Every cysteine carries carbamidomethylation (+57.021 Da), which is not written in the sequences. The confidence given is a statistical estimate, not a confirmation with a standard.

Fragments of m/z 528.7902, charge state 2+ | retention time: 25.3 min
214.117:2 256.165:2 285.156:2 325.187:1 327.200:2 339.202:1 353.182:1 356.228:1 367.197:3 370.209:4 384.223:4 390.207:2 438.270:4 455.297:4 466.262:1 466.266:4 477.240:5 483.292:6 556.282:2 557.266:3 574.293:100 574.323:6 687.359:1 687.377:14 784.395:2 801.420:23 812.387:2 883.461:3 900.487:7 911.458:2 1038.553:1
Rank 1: GVVNLPSGTGR 99%
Formula: C44H77N15O15
Calculated monoisotopic mass: 1055.5724 Da
Mass error: -6.2 ppm
Bond coverage: 6 of 10
From protein: Large ribosomal subunit protein uL1 (rplA, B8H0P3)
Residues: 59-69
Species: Caulobacter vibrioides
Measured neutral mass: 1055.566 Da
Order not shown by the fragments: G1-V2, G8-R11
Explained peaks: 214.117 [internal-VN] | 256.165 [b3] | 325.187 [internal-NLP] | 327.200 [internal-VNL] | 353.182 [b4-NH3] | 370.209 [b4] | 390.207 [y4] | 455.297 [a5] | 466.266 [b5-NH3] | 477.240 [y5] | 483.292 [b5] | 556.282 [y6-H2O] | 557.266 [y6-NH3] | 574.293 [y6] | 687.377 [y7] | 784.395 [y8-NH3] | 801.420 [y8] | 883.461 [y9-NH3] | 900.487 [y9]

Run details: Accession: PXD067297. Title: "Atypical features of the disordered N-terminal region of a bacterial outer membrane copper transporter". This sample is of Caulobacter vibrioides NA1000 origin. Sample details: strain: NA1000; medium: PYE. Digestion was done with trypsin. Mass spectrometer: timsTOF Pro.